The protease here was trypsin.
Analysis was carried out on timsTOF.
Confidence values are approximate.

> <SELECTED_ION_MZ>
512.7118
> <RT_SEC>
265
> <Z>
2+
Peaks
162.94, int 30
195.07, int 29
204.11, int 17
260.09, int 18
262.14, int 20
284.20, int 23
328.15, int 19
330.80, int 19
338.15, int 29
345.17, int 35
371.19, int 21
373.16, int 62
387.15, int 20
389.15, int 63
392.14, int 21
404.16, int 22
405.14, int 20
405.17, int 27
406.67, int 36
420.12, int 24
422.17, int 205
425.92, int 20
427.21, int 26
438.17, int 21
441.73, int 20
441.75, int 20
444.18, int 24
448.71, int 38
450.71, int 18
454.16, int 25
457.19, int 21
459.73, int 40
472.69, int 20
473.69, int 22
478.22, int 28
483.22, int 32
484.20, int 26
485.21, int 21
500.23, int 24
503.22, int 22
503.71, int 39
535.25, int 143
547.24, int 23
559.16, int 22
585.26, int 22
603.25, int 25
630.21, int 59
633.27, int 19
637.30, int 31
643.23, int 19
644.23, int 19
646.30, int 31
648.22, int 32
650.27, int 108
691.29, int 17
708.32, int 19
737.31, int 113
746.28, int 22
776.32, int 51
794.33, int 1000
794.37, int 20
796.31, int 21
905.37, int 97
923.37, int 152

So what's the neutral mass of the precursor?
1023.409 Da, i.e. (m/z − 1.00728) × 2.

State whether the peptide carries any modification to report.
Yes, it has carbamidomethylation on C7.

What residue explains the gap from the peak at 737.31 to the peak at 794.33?
Gap of 57.02 observed, consistent with residue mass 57.02 for glycine (G).

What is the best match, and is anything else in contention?
1. TEGSDLC[Carbamidomethyl]DK, 99%

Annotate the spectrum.
260.09 internal GSD
262.14 y2
389.15 internal DLC[Carbamidomethyl]
404.16 y3-H2O
405.14 y3-NH3
422.17 y3
503.71 precursor-H2O++
535.25 y4
650.27 y5
737.31 y6
776.32 y7-H2O
794.33 y7
905.37 y8-H2O
923.37 y8

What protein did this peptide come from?
Dolichyl-diphosphooligosaccharide--protein glycosyltransferase subunit 1 (RPN1, A0AAA9TFB6), residues 634 to 642.

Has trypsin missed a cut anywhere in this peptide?
None were missed.